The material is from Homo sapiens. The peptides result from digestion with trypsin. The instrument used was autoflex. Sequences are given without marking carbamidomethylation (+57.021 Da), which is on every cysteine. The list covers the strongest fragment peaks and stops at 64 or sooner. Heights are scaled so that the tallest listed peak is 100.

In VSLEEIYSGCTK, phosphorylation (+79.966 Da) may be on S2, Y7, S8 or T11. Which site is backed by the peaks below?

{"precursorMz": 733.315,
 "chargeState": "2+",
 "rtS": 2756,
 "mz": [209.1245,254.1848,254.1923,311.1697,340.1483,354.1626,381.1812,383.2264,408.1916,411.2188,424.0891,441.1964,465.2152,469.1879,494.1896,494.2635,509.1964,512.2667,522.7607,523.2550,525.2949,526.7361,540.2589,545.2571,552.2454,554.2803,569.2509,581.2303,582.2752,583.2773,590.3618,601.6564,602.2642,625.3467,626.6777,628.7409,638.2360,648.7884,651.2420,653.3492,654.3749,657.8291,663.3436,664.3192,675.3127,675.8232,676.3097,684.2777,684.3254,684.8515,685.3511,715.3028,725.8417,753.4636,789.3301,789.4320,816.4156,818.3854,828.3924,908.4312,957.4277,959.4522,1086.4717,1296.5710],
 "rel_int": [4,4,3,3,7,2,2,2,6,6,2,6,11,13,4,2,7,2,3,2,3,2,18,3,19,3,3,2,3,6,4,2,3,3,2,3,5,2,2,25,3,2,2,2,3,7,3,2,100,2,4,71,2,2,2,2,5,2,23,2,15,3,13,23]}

y6 at 715.3028, y7 at 828.3924 and y8 at 957.4277 can be explained by S2 but not by Y7. Checked against y5 at 552.2454, y6 at 715.3028 and y7 at 828.3924: S2 fits, no fit for S8. Evidence: y5 at 552.2454, y6 at 715.3028 and y7 at 828.3924. Fits S2. Does not fit T11. It sits on S2: VS[Phospho]LEEIYSGCTK.

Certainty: firm
Fragment ions: y3 = 408.1916, b4-H3PO4 = 411.2188, y4 = 465.2152, b4 = 509.1964, b5-H3PO4 = 540.2589, y5 = 552.2454, b5 = 638.2360, b6-H3PO4 = 653.3492, precursor-H3PO4++ = 684.3254, y6 = 715.3028, b7-H3PO4 = 816.4156, y7 = 828.3924, y8 = 957.4277, y9 = 1086.4717